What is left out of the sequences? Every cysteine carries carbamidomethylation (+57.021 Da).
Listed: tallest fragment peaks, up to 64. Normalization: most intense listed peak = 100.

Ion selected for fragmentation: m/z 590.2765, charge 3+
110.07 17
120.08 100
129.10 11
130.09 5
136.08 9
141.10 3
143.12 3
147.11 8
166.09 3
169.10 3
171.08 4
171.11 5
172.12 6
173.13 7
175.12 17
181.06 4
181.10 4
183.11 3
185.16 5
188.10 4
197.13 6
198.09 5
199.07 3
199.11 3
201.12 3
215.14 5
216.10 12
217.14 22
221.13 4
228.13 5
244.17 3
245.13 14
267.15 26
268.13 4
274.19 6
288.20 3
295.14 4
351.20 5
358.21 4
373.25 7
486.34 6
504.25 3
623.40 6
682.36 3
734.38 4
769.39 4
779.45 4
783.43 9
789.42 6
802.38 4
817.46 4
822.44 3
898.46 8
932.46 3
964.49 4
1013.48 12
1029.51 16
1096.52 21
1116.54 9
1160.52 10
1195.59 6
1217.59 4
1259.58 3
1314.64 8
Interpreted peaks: [(110.07, "immonium H"), (120.08, "immonium F"), (173.13, "internal TV-CO"), (175.12, "y_1"), (183.11, "internal TV-H2O"), (188.10, "internal NT-CO"), (198.09, "internal NT-H2O"), (201.12, "internal TV"), (216.10, "internal NT"), (267.15, "a_2"), (274.19, "y_2"), (295.14, "b_2"), (373.25, "y_3"), (486.34, "y_4"), (623.40, "y_5"), (783.43, "y_6"), (898.46, "y_7"), (1013.48, "y_8"), (1096.52, "y_9-CH4SO"), (1160.52, "y_9"), (1195.59, "y_10-CH4SO"), (1259.58, "y_10")]
Ranking:
#1 FFNTVM[+15.9949]DDCHLVVR (prob. 99%)
Modified residues: oxidation on M6
Precursor error: +0.2 ppm
Bonds covered: 11 of 13
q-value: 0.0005
Precursor neutral mass: 1767.808 Da
Order taken from the database: N3-T4

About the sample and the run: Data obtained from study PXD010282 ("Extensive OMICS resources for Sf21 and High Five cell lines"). The study's record names Spodoptera frugiperda and Trichoplusia ni. Experimental condition: strain: Sf21; material: cells; extract: tryptic peptides, high pH reversed-phase prefractionated; method: MaxQuant Andromeda peak list, HCD FTMS. The proteins had been digested by trypsin. Fragment peaks have been charge-reduced to 1+ wherever their charge could be determined.